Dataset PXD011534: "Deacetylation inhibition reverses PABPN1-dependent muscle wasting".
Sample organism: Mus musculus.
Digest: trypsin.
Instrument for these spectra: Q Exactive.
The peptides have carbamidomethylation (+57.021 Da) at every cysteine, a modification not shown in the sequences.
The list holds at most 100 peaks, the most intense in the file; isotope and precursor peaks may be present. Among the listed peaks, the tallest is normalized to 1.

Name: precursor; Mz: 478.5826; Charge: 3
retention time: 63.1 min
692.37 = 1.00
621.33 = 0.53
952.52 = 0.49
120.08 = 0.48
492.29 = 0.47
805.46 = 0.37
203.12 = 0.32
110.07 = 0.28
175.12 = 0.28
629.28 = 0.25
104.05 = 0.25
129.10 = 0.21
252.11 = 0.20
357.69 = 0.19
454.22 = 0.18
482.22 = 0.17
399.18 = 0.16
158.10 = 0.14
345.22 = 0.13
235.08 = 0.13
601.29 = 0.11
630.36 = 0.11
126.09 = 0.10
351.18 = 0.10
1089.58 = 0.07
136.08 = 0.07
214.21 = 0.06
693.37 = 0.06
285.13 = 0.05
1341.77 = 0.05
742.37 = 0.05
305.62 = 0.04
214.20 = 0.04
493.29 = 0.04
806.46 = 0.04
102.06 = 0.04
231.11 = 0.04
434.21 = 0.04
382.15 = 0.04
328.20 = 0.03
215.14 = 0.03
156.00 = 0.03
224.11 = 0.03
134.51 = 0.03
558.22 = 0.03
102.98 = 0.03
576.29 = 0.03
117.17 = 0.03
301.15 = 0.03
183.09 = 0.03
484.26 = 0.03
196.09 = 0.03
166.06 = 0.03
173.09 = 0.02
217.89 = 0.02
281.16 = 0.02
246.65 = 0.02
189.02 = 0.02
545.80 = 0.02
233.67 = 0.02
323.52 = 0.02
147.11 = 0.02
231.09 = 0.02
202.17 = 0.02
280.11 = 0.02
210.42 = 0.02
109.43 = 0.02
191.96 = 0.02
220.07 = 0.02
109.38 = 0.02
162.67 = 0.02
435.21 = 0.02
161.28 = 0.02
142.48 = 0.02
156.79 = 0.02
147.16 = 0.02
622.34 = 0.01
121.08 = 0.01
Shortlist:
1. MVNHFIAEFK(+42.01)R, almost certain
Molecular formula: C66H100N18O16S
Calculated mass: 1432.7285 Da
Mass error: -1.8 ppm
Explained intensity: 77%
Bond coverage: 9 of 10
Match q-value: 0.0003
Organism: Mus musculus
Observed mass: 1432.726 Da
What each peak is:
| m/z | ion |
|---|---|
| 692.37 | y5 |
| 621.33 | y4 |
| 952.52 | y7 |
| 120.08 | immonium F |
| 492.29 | y3 |
| 805.46 | y6 |
| 203.12 | a2 |
| 110.07 | immonium H |
| 175.12 | y1 |
| 629.28 | b5 |
| 104.05 | immonium M |
| 252.11 | internal-NH |
| 454.22 | a4 |
| 482.22 | b4 |
| 399.18 | internal-NHF |
| 345.22 | y2 |
| 601.29 | a5 |
| 126.09 | immonium K(ac)-NH3 |
| 351.18 | internal-VNH |
| 1089.58 | y8 |
| 693.37 | y5 isotope |
| 285.13 | internal-HF |
| 742.37 | b6 |
| 493.29 | y3 isotope |
| 806.46 | y6 isotope |
| 102.06 | immonium E |
| 231.11 | b2 |
| 328.20 | y2-NH3 |
| 224.11 | internal-NH-CO |
| 246.65 | y3^2 |
| 622.34 | y4 isotope |
| 121.08 | immonium F isotope |